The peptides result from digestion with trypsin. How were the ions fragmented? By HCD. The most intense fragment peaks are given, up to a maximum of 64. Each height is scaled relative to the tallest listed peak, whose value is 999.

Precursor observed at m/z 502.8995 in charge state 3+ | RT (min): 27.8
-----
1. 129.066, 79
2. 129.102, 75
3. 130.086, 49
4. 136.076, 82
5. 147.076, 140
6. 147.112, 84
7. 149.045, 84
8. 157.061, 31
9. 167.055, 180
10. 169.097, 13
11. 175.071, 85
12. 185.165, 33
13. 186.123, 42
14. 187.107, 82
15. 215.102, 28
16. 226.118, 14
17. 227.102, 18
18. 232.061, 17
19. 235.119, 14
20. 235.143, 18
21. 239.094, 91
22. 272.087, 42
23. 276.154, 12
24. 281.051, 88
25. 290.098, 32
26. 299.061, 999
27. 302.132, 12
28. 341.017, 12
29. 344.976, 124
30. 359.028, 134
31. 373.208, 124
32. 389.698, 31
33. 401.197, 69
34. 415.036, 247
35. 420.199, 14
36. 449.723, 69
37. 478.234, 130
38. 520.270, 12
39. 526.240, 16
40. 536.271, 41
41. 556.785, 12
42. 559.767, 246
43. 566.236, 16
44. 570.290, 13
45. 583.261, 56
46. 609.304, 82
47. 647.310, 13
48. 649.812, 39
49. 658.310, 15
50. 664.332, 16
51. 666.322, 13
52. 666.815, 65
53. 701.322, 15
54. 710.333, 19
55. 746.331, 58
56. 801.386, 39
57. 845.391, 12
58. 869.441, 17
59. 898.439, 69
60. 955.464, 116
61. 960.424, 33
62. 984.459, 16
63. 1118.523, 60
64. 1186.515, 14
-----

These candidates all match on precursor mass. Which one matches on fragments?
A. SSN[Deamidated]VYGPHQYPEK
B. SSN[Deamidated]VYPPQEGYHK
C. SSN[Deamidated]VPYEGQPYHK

Pick A, SSN[Deamidated]VYGPHQYPEK. The counts of b and y ions that match are 19 for A, 11 for B and 8 for C.

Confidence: 0.99
Peak assignments: 559.767 y9²⁺, 147.076 a2, 478.234 y8²⁺, 373.208 y3, 955.464 y8, 175.071 b2, 147.112 y1, 136.076 immonium Y, 187.107 y3²⁺, 609.304 y10²⁺, 129.102 y1-H2O, 449.723 y7²⁺, 898.439 y7, 401.197 y6²⁺, 666.815 y11²⁺, 1118.523 y9, 130.086 y1-NH3, 272.087 b3-H2O, 536.271 y4, 801.386 y6, 290.098 b3, 157.061 b2-H2O, 215.102 int N[Deamidated]V, 710.333 y12²⁺, 227.102 int PE, 664.332 y5, 526.240 int PHQY, 701.322 y12-H2O²⁺, 235.119 int PH, 420.199 int GPHQ, 647.310 y5-NH3, 276.154 y2, 302.132 int SN[Deamidated]V